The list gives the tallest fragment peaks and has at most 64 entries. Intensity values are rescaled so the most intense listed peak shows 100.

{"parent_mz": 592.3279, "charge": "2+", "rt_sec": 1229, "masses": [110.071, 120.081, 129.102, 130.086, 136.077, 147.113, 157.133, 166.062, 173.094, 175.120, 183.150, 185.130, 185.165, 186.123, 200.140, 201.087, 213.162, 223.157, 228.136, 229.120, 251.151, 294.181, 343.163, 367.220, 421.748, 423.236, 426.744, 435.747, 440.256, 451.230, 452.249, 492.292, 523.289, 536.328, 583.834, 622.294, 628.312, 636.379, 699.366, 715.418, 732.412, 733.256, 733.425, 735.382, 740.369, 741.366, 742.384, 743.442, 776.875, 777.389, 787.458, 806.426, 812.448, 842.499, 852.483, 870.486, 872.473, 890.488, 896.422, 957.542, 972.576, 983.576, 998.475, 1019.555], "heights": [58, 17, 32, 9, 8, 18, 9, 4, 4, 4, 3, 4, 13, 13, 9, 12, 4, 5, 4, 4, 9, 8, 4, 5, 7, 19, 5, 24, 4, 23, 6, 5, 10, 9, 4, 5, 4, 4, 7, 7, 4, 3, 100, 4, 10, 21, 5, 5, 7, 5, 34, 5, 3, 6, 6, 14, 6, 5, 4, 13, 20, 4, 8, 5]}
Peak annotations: 147.113 (y1 +K), 294.181 (y2 +F), 452.249 (y4 +GT), 523.289 (y5 +A), 636.379 (y6 +I), 733.425 (y7 +P), 367.220 (y7^2), 870.486 (y8 +H), 435.747 (y8^2), 983.576 (y9 +I), 492.292 (y9^2), 201.087 (b2 +AE), 451.230 (b4 +IH), 732.412 (b7 +PIA), 890.488 (b9 +GT), 129.102 (y1-H2O), 130.086 (y1-NH3), 715.418 (y7-H2O), 852.483 (y8-H2O), 426.744 (y8-H2O^2), 872.473 (b9-H2O), 173.094 (a2), 423.236 (a4), 157.133 (internal IA-CO), 185.130 (internal IA), 223.157 (internal IH-CO), 251.151 (internal IH), 110.071 (H immonium), 120.081 (F immonium)
Assignment: AEIHPIAGTFK
Confidence in the match: 99%
Runners-up: none in contention
Backbone bonds with an ion: 8 of 10; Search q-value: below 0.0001; From protein: Anthranilate synthase component 1 (Celly_0544, F0RA50); Precursor neutral mass: 1182.641 Da

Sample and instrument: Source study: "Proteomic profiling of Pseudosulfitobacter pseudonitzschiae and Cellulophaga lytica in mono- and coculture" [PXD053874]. Species listed for the study: Cellulophaga lytica and Pseudosulfitobacter pseudonitzschiae. Recorded for this sample: material: cells from agar colonies; medium: RMAR agar (1.2% agar). Enzyme used for proteolysis: trypsin. Instrument used: Orbitrap Exploris 480. Fragmentation used: HCD.